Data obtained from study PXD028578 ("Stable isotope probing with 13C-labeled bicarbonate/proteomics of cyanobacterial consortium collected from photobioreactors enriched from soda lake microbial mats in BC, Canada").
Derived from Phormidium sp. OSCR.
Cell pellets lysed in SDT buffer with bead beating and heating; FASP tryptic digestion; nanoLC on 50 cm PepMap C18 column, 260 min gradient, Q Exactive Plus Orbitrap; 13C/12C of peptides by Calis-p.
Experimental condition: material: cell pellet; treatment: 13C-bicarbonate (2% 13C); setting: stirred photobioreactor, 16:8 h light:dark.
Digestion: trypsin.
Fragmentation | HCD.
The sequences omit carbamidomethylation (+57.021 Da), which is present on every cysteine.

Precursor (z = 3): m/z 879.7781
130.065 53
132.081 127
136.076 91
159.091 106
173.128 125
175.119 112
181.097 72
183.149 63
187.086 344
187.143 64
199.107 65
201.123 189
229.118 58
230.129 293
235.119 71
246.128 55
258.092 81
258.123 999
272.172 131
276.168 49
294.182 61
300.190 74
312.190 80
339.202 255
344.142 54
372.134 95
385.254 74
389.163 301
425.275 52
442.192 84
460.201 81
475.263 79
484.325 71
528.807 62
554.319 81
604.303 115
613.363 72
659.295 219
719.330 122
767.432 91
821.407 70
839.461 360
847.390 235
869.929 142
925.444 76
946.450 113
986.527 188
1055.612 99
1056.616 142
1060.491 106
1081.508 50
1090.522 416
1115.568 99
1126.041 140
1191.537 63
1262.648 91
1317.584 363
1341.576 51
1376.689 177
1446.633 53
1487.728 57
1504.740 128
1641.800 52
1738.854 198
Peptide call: SLVEPLQPTLIEPCNVQDEAQTR [secure]
PTMs: only the fixed ones | Precursor mass error: +0.3 ppm | Matched intensity: 31%
Explained peaks:
173.128 → a2
175.119 → y1
201.123 → b2
276.168 → y2
294.182 → int(PTL-H2O)
300.190 → b3
312.190 → int(PTL)
339.202 → int(PLQ)
372.134 → int(PCN)
425.275 → int(PTLI)
475.263 → y4
554.319 → int(PTLIE)
604.303 → y5
659.295 → y11(2+)
719.330 → y6
767.432 → b7
847.390 → y7
946.450 → y8
1060.491 → y9
1317.584 → y11
1446.633 → y12
Probably co-isolated: AWMAPTDQPHQNFEFPEEVLPR (3+, m/z 880.42): b2 258.123, y2 272.172, y3 385.254, b3 389.163, b4 460.201, y4 484.325, y5 613.363, y7 839.461, y8 986.527, y9 1115.568, y10 1262.648, y11 1376.689, y12 1504.740, y13 1641.800, y14 1738.854